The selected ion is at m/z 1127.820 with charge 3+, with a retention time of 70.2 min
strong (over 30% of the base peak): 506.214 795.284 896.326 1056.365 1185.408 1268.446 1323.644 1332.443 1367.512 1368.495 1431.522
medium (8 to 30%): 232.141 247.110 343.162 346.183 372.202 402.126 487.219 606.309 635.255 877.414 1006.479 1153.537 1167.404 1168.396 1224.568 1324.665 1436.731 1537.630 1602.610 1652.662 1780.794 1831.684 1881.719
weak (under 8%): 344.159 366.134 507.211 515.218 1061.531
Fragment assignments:
232.141  y2
247.110  VM(ox) internal
343.162  LND internal
346.183  y3
372.202  b3
402.126  NDDG internal
506.214  y4
606.309  b5
635.255  y5
795.284  y6
896.326  y7
1006.479  b9
1056.365  y8
1153.537  b10
1167.404  y9-H2O
1168.396  y9-NH3
1185.408  y9
1224.568  b11
1268.446  y10-CH4SO
1323.644  b12
1332.443  y10
1367.512  y11-CH4SO
1431.522  y11
1436.731  b13
1831.684  y15
1881.719  y16-CH4SO
Ranked matches:
- GKWYAGNTQFAVLNDDGIVM(ox)EC(cam)TC(cam)EC(cam)NGR - firm
Chemical formula: C140H213N41O49S4
Calculated monoisotopic mass: 3380.4319 Da
Bond coverage: 18 of 28
Organism: Dreissena polymorpha
Observed mass: 3380.438 Da

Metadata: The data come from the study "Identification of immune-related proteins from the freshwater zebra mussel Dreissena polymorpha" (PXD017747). Material from Dreissena polymorpha was analysed. Proteolytic enzyme: trypsin. The instrument used was Q Exactive HF.